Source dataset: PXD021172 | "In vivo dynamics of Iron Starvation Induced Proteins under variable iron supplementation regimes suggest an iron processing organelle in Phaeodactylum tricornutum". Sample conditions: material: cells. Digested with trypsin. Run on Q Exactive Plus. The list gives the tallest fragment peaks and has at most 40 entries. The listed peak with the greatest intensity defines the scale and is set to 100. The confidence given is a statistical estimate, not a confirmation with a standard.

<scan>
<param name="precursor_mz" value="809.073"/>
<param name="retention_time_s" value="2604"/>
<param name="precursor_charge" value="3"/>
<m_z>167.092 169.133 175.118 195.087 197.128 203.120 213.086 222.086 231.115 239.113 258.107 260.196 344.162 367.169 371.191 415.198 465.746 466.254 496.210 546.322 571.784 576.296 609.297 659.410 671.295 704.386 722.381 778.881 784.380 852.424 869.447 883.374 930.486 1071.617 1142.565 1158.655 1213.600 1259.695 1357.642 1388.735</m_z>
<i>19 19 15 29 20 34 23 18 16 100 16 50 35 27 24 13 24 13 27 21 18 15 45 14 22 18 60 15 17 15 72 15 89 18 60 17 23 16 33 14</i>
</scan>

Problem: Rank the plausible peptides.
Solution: THQELIFPVM(ox)APDPEKNSDIK (prob. 0.99)

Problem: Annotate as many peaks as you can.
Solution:
169.133  int(PV-CO)
197.128  int(PV)
213.086  int(PD)
239.113  b2
258.107  int(QE)
260.196  y2
344.162  int(PVM(ox))
367.169  b3
371.191  int(QEL)
415.198  int(PVM(ox)A)
465.746  y8(2+)
496.210  b4
571.784  y10(2+)
576.296  y5
609.297  b5
671.295  int(PEKNSD)
704.386  y6
722.381  b6
778.881  y14(2+)
869.447  b7
930.486  y8
1142.565  y10
1213.600  y11
Probable second peptide in the scan: MVETSGQQVLGQITK (2+, m/z 809.93): b2 231.115, y5 546.322, y6 659.410, y10 1071.617, y12 1259.695, y13 1388.735